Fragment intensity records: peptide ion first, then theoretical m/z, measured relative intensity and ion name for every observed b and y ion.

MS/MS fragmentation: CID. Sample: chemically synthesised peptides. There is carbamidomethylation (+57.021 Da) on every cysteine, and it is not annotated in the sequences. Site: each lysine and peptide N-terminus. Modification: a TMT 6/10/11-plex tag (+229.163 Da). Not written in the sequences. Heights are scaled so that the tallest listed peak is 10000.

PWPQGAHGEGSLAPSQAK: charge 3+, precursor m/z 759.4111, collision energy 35
1517.770 (488) b13
1446.733 (244) b12
1273.695 (732) y11
1246.617 (244) b10
1216.673 (244) y10
1189.595 (488) b9
1087.631 (1219) y9
1060.553 (2195) b8
1030.609 (1464) y8
1003.531 (2195) b7
975.505 (488) y17(2+)
950.979 (975) b17(2+)
943.577 (1708) y7
915.460 (1464) b16(2+)
882.466 (975) y16(2+)
866.472 (3416) b6
851.431 (732) b15(2+)
833.939 (488) y15(2+)
830.493 (6831) y6
795.435 (488) b5
741.399 (4146) y13(2+)
738.414 (10000) b4
723.870 (6587) b12(2+)
705.881 (3416) y12(2+)
667.328 (7319) b11(2+)
662.403 (2439) y4
637.351 (732) y11(2+)
623.812 (6099) b10(2+)
610.355 (244) b3
595.301 (6099) b9(2+)
575.371 (2195) y3
530.780 (1708) b8(2+)
515.808 (488) y8(2+)
513.302 (1708) b2
502.269 (2439) b7(2+)
447.313 (2927) y2
415.750 (488) y6(2+)
380.232 (732) y5(2+)
376.276 (2927) y1

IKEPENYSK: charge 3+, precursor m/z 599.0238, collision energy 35
1095.552 (428) y7
1055.650 (286) b5
966.509 (5571) y6
869.457 (1285) y5
829.555 (1000) b3
740.414 (3713) y4
726.909 (2856) y8(2+)
710.398 (1000) b8(2+)
700.512 (286) b2
666.882 (2142) b7(2+)
626.371 (1714) y3
585.350 (3572) b6(2+)
528.329 (6001) b5(2+)
483.758 (286) y6(2+)
463.308 (3713) y2
415.281 (10000) b3(2+)
376.276 (1000) y1
350.760 (857) b2(2+)
343.254 (857) b1
188.642 (143) y1(2+)

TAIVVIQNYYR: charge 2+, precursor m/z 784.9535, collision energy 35
1394.788 (800) b10
1238.689 (3601) y10
1231.725 (400) b9
1167.652 (3501) y9
1068.661 (1200) b8
1054.568 (8501) y8
955.500 (4900) y7
954.619 (2400) b7
856.431 (6499) y6
826.560 (3000) b6
743.347 (3101) y5
713.476 (9902) b5
619.848 (1400) y10(2+)
615.289 (3101) y4
614.407 (9600) b4
527.788 (100) y8(2+)
515.339 (10000) b3
501.246 (500) y3
428.719 (200) y6(2+)
402.255 (4800) b2
338.182 (300) y2
331.218 (2700) b1

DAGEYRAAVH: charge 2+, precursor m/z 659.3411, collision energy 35
1162.605 (3872) b9
1063.537 (215) b8
992.500 (107) b7
973.485 (2043) y9
921.463 (430) b6
902.448 (968) y8
845.426 (538) y7
765.362 (753) b5
716.384 (5483) y6
602.298 (10000) b4
581.806 (2581) b9(2+)
553.320 (645) y5
532.272 (4194) b8(2+)
496.754 (1290) b7(2+)
487.246 (430) y9(2+)
473.256 (1290) b3
461.235 (2795) b6(2+)
423.217 (215) y7(2+)
416.234 (1398) b2
397.219 (645) y4
358.696 (215) y6(2+)
345.197 (6021) b1
326.182 (215) y3
255.145 (430) y2